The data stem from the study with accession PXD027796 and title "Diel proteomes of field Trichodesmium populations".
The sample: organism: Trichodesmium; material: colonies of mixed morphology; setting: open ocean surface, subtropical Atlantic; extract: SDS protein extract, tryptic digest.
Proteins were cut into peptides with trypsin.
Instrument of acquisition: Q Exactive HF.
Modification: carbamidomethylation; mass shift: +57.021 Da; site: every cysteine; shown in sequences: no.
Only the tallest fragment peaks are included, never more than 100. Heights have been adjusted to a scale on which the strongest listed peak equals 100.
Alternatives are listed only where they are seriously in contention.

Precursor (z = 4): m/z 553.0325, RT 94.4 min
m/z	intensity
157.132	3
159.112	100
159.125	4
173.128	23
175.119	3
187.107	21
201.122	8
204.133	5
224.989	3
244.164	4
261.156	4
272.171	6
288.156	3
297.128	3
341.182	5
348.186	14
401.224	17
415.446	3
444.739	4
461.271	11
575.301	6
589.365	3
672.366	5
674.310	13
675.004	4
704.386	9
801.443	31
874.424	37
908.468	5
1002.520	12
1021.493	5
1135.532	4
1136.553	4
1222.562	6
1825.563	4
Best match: SVTVLRSDSDFGGSPDKISGGK
Assignment confidence: 0.99
Mods: none
Formula: C93H153N27O35
Error: -0.6 ppm
Matched intensity: 72%
Cleavages seen: 12 of 21
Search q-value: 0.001
Fragment ions: 204.133 y2 +GK; 261.156 y3 +G; 348.186 y4 +S; 461.271 y5 +I; 589.365 y6 +K; 704.386 y7 +D; 801.443 y8 +P; 401.224 y8 2+; 444.739 y9 2+ +S; 1002.520 y11 +GG; 575.301 y12 2+ +F; 675.004 y20 3+; 187.107 b2 +SV; 288.156 b3 +T; 159.112 a2; 173.128 internal VT-CO; 201.122 internal VT; 341.182 internal PDK